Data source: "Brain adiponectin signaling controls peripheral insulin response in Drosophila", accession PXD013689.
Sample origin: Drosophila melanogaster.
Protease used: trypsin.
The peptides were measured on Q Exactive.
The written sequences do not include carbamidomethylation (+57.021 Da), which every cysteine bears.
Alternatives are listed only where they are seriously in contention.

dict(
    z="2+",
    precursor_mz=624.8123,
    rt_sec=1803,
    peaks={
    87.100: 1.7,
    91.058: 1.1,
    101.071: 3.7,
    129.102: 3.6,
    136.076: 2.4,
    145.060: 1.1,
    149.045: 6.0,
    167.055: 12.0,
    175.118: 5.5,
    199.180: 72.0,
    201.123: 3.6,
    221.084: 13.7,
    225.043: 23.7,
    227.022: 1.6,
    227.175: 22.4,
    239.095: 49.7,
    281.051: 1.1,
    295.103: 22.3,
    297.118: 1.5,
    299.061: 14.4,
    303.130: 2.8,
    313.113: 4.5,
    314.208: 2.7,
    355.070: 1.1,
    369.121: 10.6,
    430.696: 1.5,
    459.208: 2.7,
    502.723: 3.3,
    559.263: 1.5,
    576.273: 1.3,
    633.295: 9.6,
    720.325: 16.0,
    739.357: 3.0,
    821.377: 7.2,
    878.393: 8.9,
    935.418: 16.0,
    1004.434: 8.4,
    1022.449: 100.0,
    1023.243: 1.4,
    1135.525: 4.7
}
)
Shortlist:
* IISGGTSGSNAER [near certain]
Formula: C49H85N17O21; Precursor error: -0.4 ppm; Explained intensity: 62%; Bonds covered: 9 of 12; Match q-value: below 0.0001; Source protein: SAXO downstream of blistered (Sdb, A1Z9M5); Position in protein: 3879-3891; Taxon: Drosophila melanogaster; Measured neutral mass: 1247.610 Da
Marked peaks:
y1: 175.118
y5: 576.273
y6: 633.295
y7: 720.325
y8: 821.377
y9: 878.393
y10: 935.418
y11: 1022.449
y12: 1135.525
b2: 227.175
b3: 314.208
y9-H2O 2+: 430.696
y10-H2O 2+: 459.208
y11-H2O: 1004.434
y11-H2O 2+: 502.723
y12-H2O 2+: 559.263
a2: 199.180
int SG: 145.060
int IS: 201.123
int SGGT: 303.130